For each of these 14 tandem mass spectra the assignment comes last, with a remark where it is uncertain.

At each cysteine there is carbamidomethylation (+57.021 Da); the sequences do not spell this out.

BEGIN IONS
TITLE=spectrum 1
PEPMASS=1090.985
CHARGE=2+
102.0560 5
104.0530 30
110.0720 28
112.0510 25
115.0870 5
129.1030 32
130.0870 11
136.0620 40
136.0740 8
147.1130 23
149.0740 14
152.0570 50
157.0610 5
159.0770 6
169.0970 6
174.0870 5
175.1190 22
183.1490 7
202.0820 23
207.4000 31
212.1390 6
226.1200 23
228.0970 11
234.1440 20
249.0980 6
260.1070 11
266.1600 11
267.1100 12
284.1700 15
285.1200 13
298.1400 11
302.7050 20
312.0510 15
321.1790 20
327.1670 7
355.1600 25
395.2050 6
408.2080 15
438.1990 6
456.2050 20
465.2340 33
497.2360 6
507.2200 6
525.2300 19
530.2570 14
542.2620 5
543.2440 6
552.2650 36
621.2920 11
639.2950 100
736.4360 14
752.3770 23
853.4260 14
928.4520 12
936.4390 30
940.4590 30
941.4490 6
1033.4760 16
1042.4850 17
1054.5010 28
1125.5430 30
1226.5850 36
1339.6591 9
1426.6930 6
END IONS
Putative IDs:
1. NSTGS(+79.97)LDSLTANSTISSGSSSK [0.60]
2. NST(+79.97)GSLDSLTANSTISSGSSSK [0.30]
3. NSTGSLDS(+79.97)LTANSTISSGSSSK [0.05]
The peaks do not settle the modification site.
Fragment assignments, assuming the first:
- 129.1030: y1-H2O
- 130.0870: y1-NH3
- 147.1130: y1
- 159.0770: internal TG
- 174.0870: a2
- 202.0820: b2
- 234.1440: y2
- 285.1200: b3-H2O
- 321.1790: y3
- 408.2080: y4
- 465.2340: y5
- 542.2620: b6-H3PO4
- 552.2650: y6
- 621.2920: y7-H2O
- 639.2950: y7
- 752.3770: y8
- 853.4260: y9
- 940.4590: y10
- 941.4490: y20-H3PO4^2+
- 1054.5010: y11
- 1125.5430: y12
- 1226.5850: y13
- 1339.6591: y14
- 1426.6930: y15

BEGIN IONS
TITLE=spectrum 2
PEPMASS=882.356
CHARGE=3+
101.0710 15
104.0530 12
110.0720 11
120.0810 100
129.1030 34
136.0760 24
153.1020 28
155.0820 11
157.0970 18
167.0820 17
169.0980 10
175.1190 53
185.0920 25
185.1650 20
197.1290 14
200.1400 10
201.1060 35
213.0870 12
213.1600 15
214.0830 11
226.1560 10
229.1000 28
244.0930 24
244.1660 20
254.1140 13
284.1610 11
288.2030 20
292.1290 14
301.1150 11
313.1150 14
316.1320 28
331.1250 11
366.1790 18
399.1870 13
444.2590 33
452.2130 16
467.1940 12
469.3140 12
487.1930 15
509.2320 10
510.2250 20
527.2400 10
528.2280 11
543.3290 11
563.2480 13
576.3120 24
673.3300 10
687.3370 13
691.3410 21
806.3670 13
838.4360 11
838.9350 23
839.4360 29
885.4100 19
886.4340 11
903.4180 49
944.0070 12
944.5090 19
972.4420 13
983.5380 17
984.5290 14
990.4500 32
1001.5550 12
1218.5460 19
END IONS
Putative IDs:
1. SSGSFGFDPSSGFS(+79.97)PMSPDDNSSIR [0.60]
2. SSGSFGFDPS(+79.97)SGFSPMSPDDNSSIR [0.05]
3. SSGS(+79.97)FGFDPSSGFSPMSPDDNSSIR [0.05]
4. SSGSFGFDPSS(+79.97)GFSPMSPDDNSSIR [0.05]
The peaks do not settle the modification site.
Fragment assignments, assuming the first:
- 104.0530: Imm-M
- 120.0810: Imm-F
- 175.1190: y1
- 214.0830: b3-H2O
- 288.2030: y2
- 292.1290: internal GSF
- 301.1150: b4-H2O
- 316.1320: internal PMS
- 444.2590: y4-H2O
- 452.2130: y8^2+
- 467.1940: internal FGFD
- 576.3120: y5
- 673.3300: y6-H2O
- 691.3410: y6
- 806.3670: y7
- 885.4100: y8-H2O
- 903.4180: y8
- 972.4420: y9-H2O
- 990.4500: y9
- 1218.5460: y11

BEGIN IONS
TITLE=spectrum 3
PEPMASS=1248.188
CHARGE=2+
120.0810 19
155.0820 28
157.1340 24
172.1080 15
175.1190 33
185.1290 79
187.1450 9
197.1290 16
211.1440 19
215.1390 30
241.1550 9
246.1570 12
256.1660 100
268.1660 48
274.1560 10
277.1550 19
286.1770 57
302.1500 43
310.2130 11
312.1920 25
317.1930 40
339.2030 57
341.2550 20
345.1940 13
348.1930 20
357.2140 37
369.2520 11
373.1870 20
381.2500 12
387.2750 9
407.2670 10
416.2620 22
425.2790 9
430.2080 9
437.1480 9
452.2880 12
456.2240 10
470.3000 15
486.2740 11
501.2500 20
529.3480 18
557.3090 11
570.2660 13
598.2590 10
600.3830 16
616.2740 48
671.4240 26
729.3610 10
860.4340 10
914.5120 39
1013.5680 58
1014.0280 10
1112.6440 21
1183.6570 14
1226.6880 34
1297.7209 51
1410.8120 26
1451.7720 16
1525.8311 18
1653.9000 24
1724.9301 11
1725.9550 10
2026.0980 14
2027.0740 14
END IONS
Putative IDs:
1. LAALTPGFAGADIANVVNEAALVAAR [0.99]
Theoretical neutral mass: 2494.3544 Da
Backbone bonds with an ion: 20 of 25
Fragment assignments:
- 120.0810: Imm-F
- 155.0820: internal PG
- 157.1340: a2
- 175.1190: y1
- 185.1290: b2
- 187.1450: internal LT-CO
- 197.1290: internal LT-H2O
- 215.1390: internal LT
- 246.1570: y2
- 256.1660: b3
- 268.1660: internal ALT-H2O
- 286.1770: internal ALT
- 302.1500: internal PGF
- 312.1920: internal LTP
- 317.1930: y3
- 341.2550: a4
- 357.2140: internal AALT
- 369.2520: b4
- 373.1870: internal PGFA
- 416.2620: y4
- 430.2080: internal PGFAG
- 452.2880: b5-H2O
- 470.3000: b5
- 501.2500: internal PGFAGA
- 529.3480: y5
- 600.3830: y6
- 671.4240: y7
- 914.5120: y9
- 1013.5680: y10
- 1112.6440: y11
- 1226.6880: y12
- 1297.7209: y13
- 1410.8120: y14
- 1525.8311: y15
- 1653.9000: y17
- 1724.9301: y18
- 2026.0980: y21

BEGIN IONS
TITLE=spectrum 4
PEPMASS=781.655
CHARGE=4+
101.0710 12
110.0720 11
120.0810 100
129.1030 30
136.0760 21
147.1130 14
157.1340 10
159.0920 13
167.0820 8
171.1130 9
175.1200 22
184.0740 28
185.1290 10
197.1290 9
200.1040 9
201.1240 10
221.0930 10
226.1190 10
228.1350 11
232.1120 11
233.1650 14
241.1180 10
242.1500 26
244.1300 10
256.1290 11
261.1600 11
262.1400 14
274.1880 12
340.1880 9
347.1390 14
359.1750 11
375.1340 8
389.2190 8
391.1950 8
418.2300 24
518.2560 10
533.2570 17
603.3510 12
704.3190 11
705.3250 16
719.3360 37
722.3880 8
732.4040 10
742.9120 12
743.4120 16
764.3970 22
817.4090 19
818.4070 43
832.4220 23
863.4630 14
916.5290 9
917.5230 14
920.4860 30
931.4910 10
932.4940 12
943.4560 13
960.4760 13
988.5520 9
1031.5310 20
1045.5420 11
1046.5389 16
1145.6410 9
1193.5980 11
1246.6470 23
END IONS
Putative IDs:
1. DKFLVQSVAITGDKEFTNVAQIWDGVDK [0.90]
Theoretical neutral mass: 3122.5924 Da
Backbone bonds with an ion: 11 of 27
Fragment assignments:
- 101.0710: Imm-Q
- 120.0810: Imm-F
- 129.1030: y1-H2O
- 147.1130: y1
- 159.0920: Imm-W
- 226.1190: b2-H2O
- 244.1300: b2
- 262.1400: y2
- 391.1950: b3
- 418.2300: y4
- 533.2570: y5
- 603.3510: b5
- 719.3360: y6
- 742.9120: b14-H2O^2+
- 743.4120: b14-H2O^2+ 13C
- 832.4220: y7
- 931.4910: b17-H2O^2+
- 943.4560: y8-NH3
- 960.4760: y8
- 988.5520: b9

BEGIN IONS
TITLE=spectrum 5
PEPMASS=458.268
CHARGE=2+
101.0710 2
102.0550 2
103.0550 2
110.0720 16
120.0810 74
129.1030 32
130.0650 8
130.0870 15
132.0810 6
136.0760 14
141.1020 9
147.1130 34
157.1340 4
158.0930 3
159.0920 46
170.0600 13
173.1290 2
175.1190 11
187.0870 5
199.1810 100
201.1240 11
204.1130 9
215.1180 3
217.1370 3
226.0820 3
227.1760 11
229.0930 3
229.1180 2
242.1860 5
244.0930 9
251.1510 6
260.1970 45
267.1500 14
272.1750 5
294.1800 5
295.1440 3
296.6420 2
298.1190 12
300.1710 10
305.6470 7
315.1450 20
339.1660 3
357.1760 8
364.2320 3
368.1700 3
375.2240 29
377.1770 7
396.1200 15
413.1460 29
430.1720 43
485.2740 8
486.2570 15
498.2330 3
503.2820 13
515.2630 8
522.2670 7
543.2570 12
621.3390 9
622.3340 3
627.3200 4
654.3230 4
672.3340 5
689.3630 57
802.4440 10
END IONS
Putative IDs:
1. IIWQDIK [0.99]
Theoretical neutral mass: 914.5226 Da
Backbone bonds with an ion: 6 of 6
Fragment assignments:
- 101.0710: Imm-Q
- 129.1030: y1-H2O
- 130.0870: y1-NH3
- 147.1130: y1
- 159.0920: Imm-W
- 199.1810: a2
- 201.1240: internal DI-CO
- 227.1760: b2
- 229.1180: internal DI
- 242.1860: y2-H2O
- 244.0930: internal QD
- 260.1970: y2
- 272.1750: internal IW-CO
- 300.1710: internal IW
- 315.1450: internal WQ
- 357.1760: internal QDI
- 375.2240: y3
- 430.1720: internal WQD
- 485.2740: y4-H2O
- 486.2570: y4-NH3
- 503.2820: y4
- 543.2570: internal IWQD
- 672.3340: y5-NH3
- 689.3630: y5
- 802.4440: y6

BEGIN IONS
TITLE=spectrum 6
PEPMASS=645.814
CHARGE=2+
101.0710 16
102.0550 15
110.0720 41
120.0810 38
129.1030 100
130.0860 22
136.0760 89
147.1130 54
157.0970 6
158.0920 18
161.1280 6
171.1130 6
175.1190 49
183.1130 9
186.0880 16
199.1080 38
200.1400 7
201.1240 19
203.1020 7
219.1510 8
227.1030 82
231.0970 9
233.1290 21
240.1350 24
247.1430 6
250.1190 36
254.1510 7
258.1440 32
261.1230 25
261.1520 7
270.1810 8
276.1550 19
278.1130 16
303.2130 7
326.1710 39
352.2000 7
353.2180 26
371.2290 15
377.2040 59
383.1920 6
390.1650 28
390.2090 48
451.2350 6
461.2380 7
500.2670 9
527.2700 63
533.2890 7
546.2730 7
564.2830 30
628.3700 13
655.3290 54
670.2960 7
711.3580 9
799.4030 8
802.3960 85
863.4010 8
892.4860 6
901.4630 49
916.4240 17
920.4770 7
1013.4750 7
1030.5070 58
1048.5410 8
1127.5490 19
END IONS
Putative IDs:
1. YPEVFQHGSAR [0.99]
Theoretical neutral mass: 1289.6153 Da
Backbone bonds with an ion: 8 of 10
Fragment assignments:
- 101.0710: Imm-Q
- 102.0550: Imm-E
- 110.0720: Imm-H
- 120.0810: Imm-F
- 136.0760: Imm-Y
- 158.0920: y1-NH3
- 175.1190: y1
- 199.1080: internal PE-CO
- 219.1510: internal VF-CO
- 227.1030: internal PE
- 233.1290: a2
- 247.1430: internal VF
- 261.1230: b2
- 326.1710: internal PEV
- 390.1650: b3
- 390.2090: y4
- 451.2350: y8^2+
- 527.2700: y5
- 564.2830: y10^2+
- 655.3290: y6
- 802.3960: y7
- 901.4630: y8
- 1013.4750: y9-NH3
- 1030.5070: y9
- 1127.5490: y10

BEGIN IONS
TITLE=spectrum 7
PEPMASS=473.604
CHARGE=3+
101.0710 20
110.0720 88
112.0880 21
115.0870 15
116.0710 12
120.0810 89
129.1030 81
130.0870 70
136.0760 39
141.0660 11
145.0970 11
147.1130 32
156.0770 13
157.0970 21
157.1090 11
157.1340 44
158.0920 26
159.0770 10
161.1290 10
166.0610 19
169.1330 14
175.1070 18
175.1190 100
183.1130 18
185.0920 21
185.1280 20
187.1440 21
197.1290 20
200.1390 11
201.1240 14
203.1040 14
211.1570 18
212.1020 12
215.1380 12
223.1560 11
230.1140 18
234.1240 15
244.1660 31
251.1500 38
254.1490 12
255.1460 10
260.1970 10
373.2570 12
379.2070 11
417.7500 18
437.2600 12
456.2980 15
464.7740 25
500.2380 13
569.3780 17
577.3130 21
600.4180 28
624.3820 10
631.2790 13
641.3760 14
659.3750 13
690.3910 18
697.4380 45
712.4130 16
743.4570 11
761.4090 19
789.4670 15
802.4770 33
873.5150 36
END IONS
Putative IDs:
1. TTAGTLASDKVVVR picked at isotope +1 [0.80]
Fragment assignments:
- 112.0880: Imm-R-NH3
- 157.1090: y1-H2O
- 158.0920: y1-NH3
- 175.1070: a2
- 175.1190: y1
- 185.0920: b2-H2O
- 203.1040: b2
- 212.1020: internal TAG-H2O
- 230.1140: internal TAG
- 373.2570: y3
- 437.2600: y8^2+
- 600.4180: y5
- 697.4380: y6-H2O
- 802.4770: y7
- 873.5150: y8

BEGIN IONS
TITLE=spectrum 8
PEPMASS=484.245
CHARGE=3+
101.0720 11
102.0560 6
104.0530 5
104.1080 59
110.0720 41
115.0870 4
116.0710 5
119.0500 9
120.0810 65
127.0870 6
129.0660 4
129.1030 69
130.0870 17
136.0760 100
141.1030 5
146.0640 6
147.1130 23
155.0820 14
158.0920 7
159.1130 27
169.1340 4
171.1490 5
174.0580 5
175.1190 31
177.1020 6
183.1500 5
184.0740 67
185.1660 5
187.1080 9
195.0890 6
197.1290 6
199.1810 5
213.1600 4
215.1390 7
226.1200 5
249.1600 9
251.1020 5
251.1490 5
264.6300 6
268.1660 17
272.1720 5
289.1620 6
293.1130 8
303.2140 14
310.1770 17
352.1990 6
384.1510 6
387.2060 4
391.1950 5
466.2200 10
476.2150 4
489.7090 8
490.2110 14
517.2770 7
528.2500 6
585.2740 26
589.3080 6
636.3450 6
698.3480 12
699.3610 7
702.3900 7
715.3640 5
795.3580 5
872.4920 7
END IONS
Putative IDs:
1. YSKDELYEIYK [0.90]
Theoretical neutral mass: 1449.7028 Da
Backbone bonds with an ion: 4 of 10
Fragment assignments:
- 102.0560: Imm-E
- 129.1030: y1-H2O
- 130.0870: y1-NH3
- 136.0760: Imm-Y
- 147.1130: y1
- 251.1020: b2
- 310.1770: y2
- 476.2150: b4-H2O
- 528.2500: y8-NH3^2+
- 698.3480: y5-NH3
- 715.3640: y5

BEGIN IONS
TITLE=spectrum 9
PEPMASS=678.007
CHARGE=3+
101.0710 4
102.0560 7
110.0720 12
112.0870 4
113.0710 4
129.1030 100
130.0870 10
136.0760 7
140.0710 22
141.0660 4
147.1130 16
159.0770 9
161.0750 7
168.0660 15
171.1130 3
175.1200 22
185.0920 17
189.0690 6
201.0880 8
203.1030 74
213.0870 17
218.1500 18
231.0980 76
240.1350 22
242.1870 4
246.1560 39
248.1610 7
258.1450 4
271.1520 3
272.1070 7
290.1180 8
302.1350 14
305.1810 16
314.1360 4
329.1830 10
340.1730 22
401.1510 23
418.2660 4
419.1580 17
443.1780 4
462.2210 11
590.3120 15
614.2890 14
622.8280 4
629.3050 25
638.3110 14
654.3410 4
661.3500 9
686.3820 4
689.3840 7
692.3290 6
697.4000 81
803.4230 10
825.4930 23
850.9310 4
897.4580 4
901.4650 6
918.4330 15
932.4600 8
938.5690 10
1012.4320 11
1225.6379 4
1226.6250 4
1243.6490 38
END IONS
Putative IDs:
1. TETEAEKPTLENVKDEAK [0.99]
Theoretical neutral mass: 2031.0008 Da
Backbone bonds with an ion: 11 of 17
Fragment assignments:
- 102.0560: Imm-E
- 129.1030: y1-H2O
- 130.0870: y1-NH3
- 147.1130: y1
- 203.1030: a2
- 213.0870: b2-H2O
- 218.1500: y2
- 231.0980: b2
- 302.1350: internal TEA
- 314.1360: b3-H2O
- 329.1830: y3-H2O
- 443.1780: b4-H2O
- 462.2210: y4
- 590.3120: y5
- 686.3820: y12^2+
- 689.3840: y6
- 803.4230: y7
- 850.9310: y15^2+
- 901.4650: y16^2+
- 932.4600: y8
- 1225.6379: y11-H2O
- 1226.6250: y11-NH3
- 1243.6490: y11

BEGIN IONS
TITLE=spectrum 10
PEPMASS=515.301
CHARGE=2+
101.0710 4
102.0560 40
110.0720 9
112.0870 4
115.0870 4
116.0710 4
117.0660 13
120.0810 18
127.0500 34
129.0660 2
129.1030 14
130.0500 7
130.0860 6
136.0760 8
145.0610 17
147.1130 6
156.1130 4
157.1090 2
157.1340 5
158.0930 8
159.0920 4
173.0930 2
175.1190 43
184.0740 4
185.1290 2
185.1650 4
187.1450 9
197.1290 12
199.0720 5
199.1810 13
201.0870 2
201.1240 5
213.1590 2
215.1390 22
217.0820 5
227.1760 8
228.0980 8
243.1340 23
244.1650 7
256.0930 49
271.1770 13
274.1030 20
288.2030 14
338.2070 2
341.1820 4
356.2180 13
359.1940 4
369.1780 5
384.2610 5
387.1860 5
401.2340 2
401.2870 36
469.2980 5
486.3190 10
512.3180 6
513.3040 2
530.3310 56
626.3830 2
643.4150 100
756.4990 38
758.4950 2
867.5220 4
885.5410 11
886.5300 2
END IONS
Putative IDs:
1. GSEILELLR [0.99]
Theoretical neutral mass: 1028.5866 Da
Backbone bonds with an ion: 7 of 8
Fragment assignments:
- 102.0560: Imm-E
- 112.0870: Imm-R-NH3
- 117.0660: a2
- 127.0500: b2-H2O
- 145.0610: b2
- 157.1090: y1-H2O
- 158.0930: y1-NH3
- 175.1190: y1
- 199.0720: internal SE-H2O
- 199.1810: internal IL-CO
- 215.1390: internal EI-CO
- 217.0820: internal SE
- 227.1760: internal IL
- 243.1340: internal EI
- 256.0930: b3-H2O
- 271.1770: y2-NH3
- 274.1030: b3
- 288.2030: y2
- 338.2070: internal EIL-H2O
- 356.2180: internal EIL
- 359.1940: a4
- 369.1780: b4-H2O
- 384.2610: y3-NH3
- 387.1860: b4
- 401.2870: y3
- 512.3180: y4-H2O
- 513.3040: y4-NH3
- 530.3310: y4
- 626.3830: y5-NH3
- 643.4150: y5
- 756.4990: y6
- 867.5220: y7-H2O
- 885.5410: y7

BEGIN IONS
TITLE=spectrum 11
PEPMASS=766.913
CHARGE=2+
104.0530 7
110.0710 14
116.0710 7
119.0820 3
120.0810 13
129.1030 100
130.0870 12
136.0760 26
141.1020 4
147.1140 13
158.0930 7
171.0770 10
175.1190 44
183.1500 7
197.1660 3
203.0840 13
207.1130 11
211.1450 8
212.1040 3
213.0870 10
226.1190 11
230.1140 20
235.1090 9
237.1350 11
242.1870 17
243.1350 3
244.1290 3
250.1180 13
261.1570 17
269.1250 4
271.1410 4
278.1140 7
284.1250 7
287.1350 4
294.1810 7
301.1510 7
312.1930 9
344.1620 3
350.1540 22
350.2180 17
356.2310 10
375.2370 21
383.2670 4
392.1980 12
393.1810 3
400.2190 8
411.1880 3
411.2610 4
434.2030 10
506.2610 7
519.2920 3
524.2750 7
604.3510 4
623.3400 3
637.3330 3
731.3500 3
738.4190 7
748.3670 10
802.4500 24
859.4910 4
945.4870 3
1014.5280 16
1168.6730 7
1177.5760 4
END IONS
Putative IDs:
1. LKNYPDPTLVMNK [0.99]
Theoretical neutral mass: 1531.8069 Da
Backbone bonds with an ion: 8 of 12
Fragment assignments:
- 104.0530: Imm-M
- 129.1030: y1-H2O
- 130.0870: y1-NH3
- 136.0760: Imm-Y
- 147.1140: y1
- 242.1870: b2
- 244.1290: y2-NH3
- 261.1570: y2
- 294.1810: internal PTL-H2O
- 312.1930: internal PTL
- 356.2310: b3
- 392.1980: y3
- 411.1880: internal PDPT
- 411.2610: internal PTLV
- 519.2920: b4
- 524.2750: internal PDPTL
- 604.3510: y5
- 623.3400: internal PDPTLV
- 802.4500: y7
- 1014.5280: y9

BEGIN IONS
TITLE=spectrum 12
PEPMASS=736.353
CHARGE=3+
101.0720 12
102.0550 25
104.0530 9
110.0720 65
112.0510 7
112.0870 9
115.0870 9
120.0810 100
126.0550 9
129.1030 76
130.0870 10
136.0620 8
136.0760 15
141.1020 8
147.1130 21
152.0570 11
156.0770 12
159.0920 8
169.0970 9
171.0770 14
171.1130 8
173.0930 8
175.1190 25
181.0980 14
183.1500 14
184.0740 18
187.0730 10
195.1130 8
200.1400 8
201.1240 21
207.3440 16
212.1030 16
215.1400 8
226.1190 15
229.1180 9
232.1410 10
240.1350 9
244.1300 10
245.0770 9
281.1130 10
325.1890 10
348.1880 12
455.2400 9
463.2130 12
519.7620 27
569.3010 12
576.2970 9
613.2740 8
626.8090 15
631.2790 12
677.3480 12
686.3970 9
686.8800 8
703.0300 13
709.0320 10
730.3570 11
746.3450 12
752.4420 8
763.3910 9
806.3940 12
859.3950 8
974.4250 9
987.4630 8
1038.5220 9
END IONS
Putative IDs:
1. DMKLEELQGEDIETLDSNK [0.90]
Theoretical neutral mass: 2206.0311 Da
Backbone bonds with an ion: 8 of 18
Fragment assignments:
- 101.0720: Imm-Q
- 102.0550: Imm-E
- 104.0530: Imm-M
- 129.1030: y1-H2O
- 130.0870: y1-NH3
- 147.1130: y1
- 244.1300: y2-NH3
- 348.1880: y3
- 463.2130: y4
- 576.2970: y5
- 677.3480: y6
- 730.3570: p-H2O^3+
- 746.3450: b6
- 806.3940: y7
- 987.4630: b8

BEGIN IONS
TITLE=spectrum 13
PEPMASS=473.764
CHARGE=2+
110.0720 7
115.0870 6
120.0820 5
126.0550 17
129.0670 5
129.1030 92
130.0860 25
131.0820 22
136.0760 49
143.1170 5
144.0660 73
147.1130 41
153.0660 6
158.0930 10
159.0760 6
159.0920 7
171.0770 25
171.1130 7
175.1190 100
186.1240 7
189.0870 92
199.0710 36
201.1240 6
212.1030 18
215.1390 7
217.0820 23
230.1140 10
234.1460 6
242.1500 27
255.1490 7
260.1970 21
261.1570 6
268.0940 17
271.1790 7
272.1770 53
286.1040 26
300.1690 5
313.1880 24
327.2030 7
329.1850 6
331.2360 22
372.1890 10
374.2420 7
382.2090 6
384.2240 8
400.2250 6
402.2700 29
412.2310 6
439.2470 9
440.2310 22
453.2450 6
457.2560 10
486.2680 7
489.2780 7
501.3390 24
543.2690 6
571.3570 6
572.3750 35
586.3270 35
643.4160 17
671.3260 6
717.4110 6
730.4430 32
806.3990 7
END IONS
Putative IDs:
1. DTSAAVAALK [0.99]
Theoretical neutral mass: 945.5131 Da
Backbone bonds with an ion: 8 of 9
Fragment assignments:
- 129.1030: y1-H2O
- 130.0860: y1-NH3
- 147.1130: y1
- 189.0870: a2
- 199.0710: b2-H2O
- 212.1030: internal SAA-H2O
- 217.0820: b2
- 230.1140: internal SAA
- 242.1500: internal AAV
- 260.1970: y2
- 286.1040: b3-H2O
- 313.1880: internal AAVA
- 329.1850: internal SAAV
- 331.2360: y3
- 402.2700: y4
- 501.3390: y5
- 572.3750: y6
- 643.4160: y7
- 730.4430: y8

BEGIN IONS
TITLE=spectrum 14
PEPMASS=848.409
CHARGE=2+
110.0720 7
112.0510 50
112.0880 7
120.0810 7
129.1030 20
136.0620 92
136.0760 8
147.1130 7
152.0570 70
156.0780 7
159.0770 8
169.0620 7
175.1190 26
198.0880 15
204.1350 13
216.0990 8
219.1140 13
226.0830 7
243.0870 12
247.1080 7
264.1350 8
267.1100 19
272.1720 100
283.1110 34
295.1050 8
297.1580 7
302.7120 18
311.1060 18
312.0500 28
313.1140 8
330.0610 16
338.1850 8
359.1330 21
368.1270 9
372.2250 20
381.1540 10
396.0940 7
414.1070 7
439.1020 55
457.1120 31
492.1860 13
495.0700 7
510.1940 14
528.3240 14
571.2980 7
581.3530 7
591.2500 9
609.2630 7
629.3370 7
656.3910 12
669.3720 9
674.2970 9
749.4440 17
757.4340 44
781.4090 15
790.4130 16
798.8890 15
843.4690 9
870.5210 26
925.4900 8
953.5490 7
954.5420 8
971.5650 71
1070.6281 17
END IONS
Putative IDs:
1. EGGS(+79.97)SQVTLTQRPAGK [0.70]
2. EGGSS(+79.97)QVTLTQRPAGK [0.30]
The peaks do not settle the modification site.
Fragment assignments, assuming the first:
- 112.0880: Imm-R-NH3
- 129.1030: y1-H2O
- 147.1130: y1
- 159.0770: a2
- 169.0620: b2-H2O
- 204.1350: y2
- 216.0990: a3
- 226.0830: b3-H2O
- 313.1140: b4-H3PO4
- 372.2250: y4
- 528.3240: y5
- 656.3910: y6
- 757.4340: y7
- 870.5210: y8
- 953.5490: y9-H2O
- 954.5420: y9-NH3
- 971.5650: y9
- 1070.6281: y10

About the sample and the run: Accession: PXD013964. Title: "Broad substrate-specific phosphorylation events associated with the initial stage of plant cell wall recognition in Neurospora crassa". Organism(s): Neurospora crassa. Proteins were proteolysed with trypsin. Instrument of acquisition: Q Exactive.